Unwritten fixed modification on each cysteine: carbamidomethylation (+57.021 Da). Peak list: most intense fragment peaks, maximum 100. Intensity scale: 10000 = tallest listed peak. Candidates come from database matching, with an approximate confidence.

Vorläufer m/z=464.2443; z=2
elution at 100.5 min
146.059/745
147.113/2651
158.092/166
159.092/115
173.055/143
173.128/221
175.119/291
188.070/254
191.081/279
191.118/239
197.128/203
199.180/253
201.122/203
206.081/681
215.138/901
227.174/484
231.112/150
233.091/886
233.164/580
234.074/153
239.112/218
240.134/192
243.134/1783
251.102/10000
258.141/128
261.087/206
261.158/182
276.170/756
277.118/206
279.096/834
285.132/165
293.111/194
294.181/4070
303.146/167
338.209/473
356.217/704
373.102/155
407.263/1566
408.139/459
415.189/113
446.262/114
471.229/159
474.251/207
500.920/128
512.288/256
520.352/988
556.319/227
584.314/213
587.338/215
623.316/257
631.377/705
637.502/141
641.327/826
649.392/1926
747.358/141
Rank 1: DYEILFK (0.99)
Modifications: none
Calculated mass: 926.4749 Da
Protein's organism: Homo sapiens
Precursor neutral mass: 926.474 Da
Residues the ladder does not order: D1-Y2
Annotation: 147.113 [y1], 294.181 [y2], 407.263 [y3], 520.352 [y4], 649.392 [y5], 279.096 [b2], 408.139 [b3], 276.170 [y2-18], 631.377 [y5-18], 261.087 [b2-18], 251.102 [a2], 199.180 [int. IL-28], 215.138 [int. EI-28], 227.174 [int. IL], 233.164 [int. LF-28], 243.134 [int. EI], 261.158 [int. LF], 293.111 [int. YE], 338.209 [int. EIL-18], 356.217 [int. EIL]

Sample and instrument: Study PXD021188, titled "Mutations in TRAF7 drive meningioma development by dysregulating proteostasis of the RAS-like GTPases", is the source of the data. This one is from Homo sapiens. Sample conditions: material: primary meningeal cells; extract: tryptic digest, total proteome. The proteins had been digested by trypsin. Instrument of acquisition: Q Exactive HF.